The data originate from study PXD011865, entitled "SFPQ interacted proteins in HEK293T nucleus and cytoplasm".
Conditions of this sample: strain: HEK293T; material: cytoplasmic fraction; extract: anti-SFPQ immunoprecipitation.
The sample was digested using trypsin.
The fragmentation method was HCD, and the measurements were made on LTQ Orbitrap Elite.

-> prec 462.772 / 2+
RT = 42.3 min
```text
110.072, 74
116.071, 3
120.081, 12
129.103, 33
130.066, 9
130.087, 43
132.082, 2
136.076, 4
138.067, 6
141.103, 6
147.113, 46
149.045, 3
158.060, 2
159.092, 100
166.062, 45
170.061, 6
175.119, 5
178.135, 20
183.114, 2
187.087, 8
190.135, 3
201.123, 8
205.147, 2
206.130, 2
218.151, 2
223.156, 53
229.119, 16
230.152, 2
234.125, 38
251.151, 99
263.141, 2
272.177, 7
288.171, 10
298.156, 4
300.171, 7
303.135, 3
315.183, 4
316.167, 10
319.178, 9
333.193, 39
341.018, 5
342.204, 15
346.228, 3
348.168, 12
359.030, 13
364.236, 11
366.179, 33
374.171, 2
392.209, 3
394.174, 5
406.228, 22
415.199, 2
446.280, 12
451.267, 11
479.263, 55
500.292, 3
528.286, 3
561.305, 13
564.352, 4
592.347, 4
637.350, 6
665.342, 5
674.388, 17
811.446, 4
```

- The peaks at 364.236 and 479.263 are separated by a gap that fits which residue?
  The step is 115.027; aspartate (D) has residue mass 115.027 and matches it.

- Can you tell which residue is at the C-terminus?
  It is lysine (K).

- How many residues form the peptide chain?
  The peptide is 7 residues long.

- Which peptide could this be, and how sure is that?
  LHIDLWK - confident

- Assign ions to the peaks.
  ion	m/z
imm. H	110.072
y1-H2O	129.103
y1-NH3	130.087
y1	147.113
imm. W	159.092
internal ID-CO	201.123
a2	223.156
internal ID	229.119
b2	251.151
internal LW-CO	272.177
internal LW	300.171
y2-H2O	315.183
y2-NH3	316.167
y2	333.193
internal IDL	342.204
b3-H2O	346.228
b3	364.236
internal HID	366.179
y6(2+)	406.228
internal DLW	415.199
y3	446.280
a4	451.267
b4	479.263
internal IDLW	528.286
y4	561.305
a5	564.352
b5	592.347
y5	674.388
y6	811.446

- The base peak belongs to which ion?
  The signal at m/z 159.092 corresponds to imm. W, namely the immonium ion of tryptophan.

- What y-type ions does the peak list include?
  y1, y2, y3, y4, y5 and y6.

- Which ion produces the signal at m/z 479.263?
  The ion observed at m/z 479.263 is b4. It represents the first 4 residues (LHID), charge 1+.

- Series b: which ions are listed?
  b2, b3, b4 and b5.